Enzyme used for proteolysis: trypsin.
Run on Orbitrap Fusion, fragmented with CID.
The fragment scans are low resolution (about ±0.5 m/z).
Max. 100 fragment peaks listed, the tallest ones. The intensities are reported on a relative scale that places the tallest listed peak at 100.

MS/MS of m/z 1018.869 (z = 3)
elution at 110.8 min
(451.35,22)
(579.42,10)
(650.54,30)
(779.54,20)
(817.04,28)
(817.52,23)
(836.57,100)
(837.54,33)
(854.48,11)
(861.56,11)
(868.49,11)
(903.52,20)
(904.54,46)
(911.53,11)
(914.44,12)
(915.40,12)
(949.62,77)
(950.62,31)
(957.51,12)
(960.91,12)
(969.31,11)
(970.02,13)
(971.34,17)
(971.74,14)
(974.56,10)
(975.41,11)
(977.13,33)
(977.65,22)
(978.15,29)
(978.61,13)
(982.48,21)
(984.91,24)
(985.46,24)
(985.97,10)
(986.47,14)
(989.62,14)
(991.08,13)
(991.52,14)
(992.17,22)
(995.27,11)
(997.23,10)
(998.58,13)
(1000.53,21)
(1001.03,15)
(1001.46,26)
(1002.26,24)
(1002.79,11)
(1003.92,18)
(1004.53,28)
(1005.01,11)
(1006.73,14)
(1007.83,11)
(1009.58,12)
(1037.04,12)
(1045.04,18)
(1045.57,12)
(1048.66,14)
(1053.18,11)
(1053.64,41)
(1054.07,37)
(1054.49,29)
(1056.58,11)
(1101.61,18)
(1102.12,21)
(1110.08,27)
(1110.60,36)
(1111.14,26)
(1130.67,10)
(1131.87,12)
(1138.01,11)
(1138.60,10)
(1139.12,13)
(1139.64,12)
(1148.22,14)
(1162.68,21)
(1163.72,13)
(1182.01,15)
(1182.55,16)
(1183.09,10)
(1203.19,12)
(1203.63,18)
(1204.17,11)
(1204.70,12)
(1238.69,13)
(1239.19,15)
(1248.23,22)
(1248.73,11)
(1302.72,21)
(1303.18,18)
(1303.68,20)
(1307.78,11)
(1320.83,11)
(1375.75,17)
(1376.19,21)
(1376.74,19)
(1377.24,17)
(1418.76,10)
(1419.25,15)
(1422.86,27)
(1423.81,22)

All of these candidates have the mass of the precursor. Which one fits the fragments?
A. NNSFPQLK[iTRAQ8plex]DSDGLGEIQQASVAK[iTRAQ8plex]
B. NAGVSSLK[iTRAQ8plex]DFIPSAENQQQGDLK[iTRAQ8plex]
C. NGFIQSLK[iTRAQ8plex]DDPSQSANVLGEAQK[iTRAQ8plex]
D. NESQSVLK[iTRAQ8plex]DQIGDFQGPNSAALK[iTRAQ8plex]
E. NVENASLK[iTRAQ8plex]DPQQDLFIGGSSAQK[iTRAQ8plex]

C, that is, NGFIQSLK[iTRAQ8plex]DDPSQSANVLGEAQK[iTRAQ8plex].

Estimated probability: 99%
Fragment ions: y1+ (451.35) | y2+ (579.42) | y3+ (650.54) | y4+ (779.54) | y13++ (817.04) | y5+ (836.57) | y5+ 13C (837.54) | b14++ (911.53) | y6+ (949.62) | y6+ 13C (950.62) | y7+ (1048.66) | b17++ (1053.64) | b18++ (1110.08) | y16++ (1148.22) | y8+ (1162.68) | y8+ 13C (1163.72) | b20++ (1203.19) | b21++ (1238.69) | y18++ (1248.23) | b22++ or y10-H2O+ (1302.72) | b9+ (1307.78) | y10+ (1320.83) | b10+ (1422.86) | b10+ 13C (1423.81)